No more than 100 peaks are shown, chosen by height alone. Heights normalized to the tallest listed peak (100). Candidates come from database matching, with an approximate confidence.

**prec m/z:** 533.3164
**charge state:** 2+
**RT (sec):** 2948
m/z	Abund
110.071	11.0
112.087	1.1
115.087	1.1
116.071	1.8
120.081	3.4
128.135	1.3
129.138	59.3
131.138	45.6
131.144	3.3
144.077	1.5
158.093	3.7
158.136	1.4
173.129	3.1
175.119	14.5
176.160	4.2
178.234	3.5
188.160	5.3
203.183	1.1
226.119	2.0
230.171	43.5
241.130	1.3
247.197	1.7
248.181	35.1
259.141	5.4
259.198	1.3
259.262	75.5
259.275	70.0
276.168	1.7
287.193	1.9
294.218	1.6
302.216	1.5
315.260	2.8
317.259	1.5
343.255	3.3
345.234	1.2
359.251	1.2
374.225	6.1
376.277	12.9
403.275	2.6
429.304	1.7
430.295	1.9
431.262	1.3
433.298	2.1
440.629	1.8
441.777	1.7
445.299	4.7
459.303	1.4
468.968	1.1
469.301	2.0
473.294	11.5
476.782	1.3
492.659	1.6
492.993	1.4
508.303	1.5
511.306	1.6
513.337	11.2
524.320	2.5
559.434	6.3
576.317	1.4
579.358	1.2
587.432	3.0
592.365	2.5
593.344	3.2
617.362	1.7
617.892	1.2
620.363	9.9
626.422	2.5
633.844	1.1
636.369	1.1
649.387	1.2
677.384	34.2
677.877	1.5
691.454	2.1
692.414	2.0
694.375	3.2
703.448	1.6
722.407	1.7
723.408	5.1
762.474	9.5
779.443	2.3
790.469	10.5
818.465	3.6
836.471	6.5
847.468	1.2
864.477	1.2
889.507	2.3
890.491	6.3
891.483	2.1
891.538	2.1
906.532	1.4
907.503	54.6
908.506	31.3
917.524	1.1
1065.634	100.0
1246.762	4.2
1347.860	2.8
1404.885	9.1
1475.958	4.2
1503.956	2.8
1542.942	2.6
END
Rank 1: [+229.1629]-GSVFGLTR (prob. 99%)
Modifications: a TMT 6/10/11-plex tag on the N-terminus; Theoretical neutral mass: 1064.6181 Da; Mass error: +0.1 ppm; Backbone bonds with an ion: 7 of 7; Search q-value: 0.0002; Protein match: Glycerol kinase (glpK, P18157); Location: 361-368; Order not shown by the fragments: none
Peak annotations: 175.119 (y1), 276.168 (y2), 593.344 (y5), 692.414 (y6), 779.443 (y7), 287.193 (b1), 374.225 (b2), 473.294 (b3), 620.363 (b4), 677.384 (b5), 790.469 (b6), 158.093 (y1-17), 259.141 (y2-17), 576.317 (y5-17), 259.198 (a1), 445.299 (a3), 592.365 (a4), 649.387 (a5), 762.474 (a6), 1065.634 (precursor), 112.087 (imm(R-17)), 120.081 (imm(F)), 230.171 (cleaved tag), 128.135 (reporter ion), 129.138 (reporter ion), 131.138 (reporter ion), 131.144 (reporter ion)

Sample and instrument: The sample was obtained from Bacillus subtilis PY79. Proteolysis was carried out with trypsin. Instrument used: Orbitrap Fusion.